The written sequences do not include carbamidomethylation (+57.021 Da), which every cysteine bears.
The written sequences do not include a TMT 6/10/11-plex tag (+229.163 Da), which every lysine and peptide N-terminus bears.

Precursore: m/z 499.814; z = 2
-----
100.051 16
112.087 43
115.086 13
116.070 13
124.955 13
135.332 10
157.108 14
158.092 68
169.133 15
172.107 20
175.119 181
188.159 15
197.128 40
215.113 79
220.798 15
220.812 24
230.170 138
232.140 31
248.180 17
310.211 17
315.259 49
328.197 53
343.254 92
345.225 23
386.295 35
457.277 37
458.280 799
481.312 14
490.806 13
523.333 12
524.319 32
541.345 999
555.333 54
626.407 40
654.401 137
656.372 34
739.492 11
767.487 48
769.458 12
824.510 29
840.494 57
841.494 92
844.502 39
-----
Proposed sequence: LDPVIGR (0.99)
Modifications: only the fixed ones | Theoretical neutral mass: 997.6123 Da | Cleavages seen: 6 of 6 | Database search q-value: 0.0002 | Protein: Chaperone protein ClpB (clpB, A0ABX6NDD3) | Species: Oceanidesulfovibrio marinus | Residues whose order the peaks leave open: none
Fragment annotation: 175.119: y1 +R, 232.140: y2 +G, 345.225: y3 +I, 541.345: y5 +PV, 656.372: y6 +D, 343.254: b1 +L, 458.280: b2 +D, 555.333: b3 +P, 654.401: b4 +V, 767.487: b5 +I, 824.510: b6 +G, 157.108: y1-H2O, 158.092: y1-NH3, 215.113: y2-NH3, 328.197: y3-NH3, 524.319: y5-NH3, 315.259: a1, 626.407: a4, 739.492: a5, 490.806: parent-H2O++, 169.133: internal-PV-CO, 197.128: internal-PV, 310.211: internal-PVI, 112.087: immonium R-NH3, 230.170: intact tag

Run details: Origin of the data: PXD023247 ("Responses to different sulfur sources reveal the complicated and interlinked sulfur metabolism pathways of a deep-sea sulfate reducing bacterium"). Material from Oceanidesulfovibrio marinus was analysed. Conditions of this sample: run type: fraction series; strain: CS1; material: cells. The peptides come from proteins digested with trypsin. Instrument = Q Exactive Plus; fragmentation = HCD.